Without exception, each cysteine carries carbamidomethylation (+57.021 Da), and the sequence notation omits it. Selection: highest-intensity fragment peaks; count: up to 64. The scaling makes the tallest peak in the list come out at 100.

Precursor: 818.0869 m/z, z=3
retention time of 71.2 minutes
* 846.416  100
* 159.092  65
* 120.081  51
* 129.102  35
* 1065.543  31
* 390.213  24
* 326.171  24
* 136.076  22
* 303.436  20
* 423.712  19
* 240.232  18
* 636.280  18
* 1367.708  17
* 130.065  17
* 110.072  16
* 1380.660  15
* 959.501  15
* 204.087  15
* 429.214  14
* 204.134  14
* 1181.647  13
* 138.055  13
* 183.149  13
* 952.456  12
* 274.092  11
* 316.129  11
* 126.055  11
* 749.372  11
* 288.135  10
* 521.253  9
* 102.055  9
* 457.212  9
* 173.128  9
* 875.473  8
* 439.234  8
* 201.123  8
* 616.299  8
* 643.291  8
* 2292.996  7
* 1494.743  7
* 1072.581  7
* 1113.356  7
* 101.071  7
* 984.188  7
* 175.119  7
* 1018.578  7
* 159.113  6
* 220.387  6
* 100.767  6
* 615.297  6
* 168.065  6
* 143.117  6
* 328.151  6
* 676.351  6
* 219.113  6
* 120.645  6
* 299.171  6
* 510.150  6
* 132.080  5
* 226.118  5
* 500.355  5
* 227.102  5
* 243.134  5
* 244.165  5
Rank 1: KYFPETWIWELIPLDMWGK
Est. probability: 0.99
Competing matches: nothing close
Modifications: none; Formula: C122H170N24O28S; Mass error: +2.1 ppm; Explained intensity: 61%; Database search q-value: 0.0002; Neutral mass: 2451.239 Da
Peak labels: 102.055 (imm. E), 120.081 (imm. F), 129.102 (y1-18), 136.076 (imm. Y), 159.092 (imm. W), 204.134 (y2), 227.102 (int. PE), 243.134 (int. EL), 288.135 (int. TW), 316.129 (int. WE), 326.171 (int. PLD), 328.151 (int. PET), 390.213 (y3), 423.712 (y7^2+), 429.214 (int. IWE), 439.234 (b3), 457.212 (int. PLDM), 521.253 (y4), 636.280 (y5), 643.291 (int. PLDMW), 846.416 (y7), 952.456 (b7), 959.501 (y8), 1065.543 (b8), 1072.581 (y9), 1380.660 (b10)

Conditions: The peptides come from proteins digested with trypsin. Run on Q Exactive HF-X.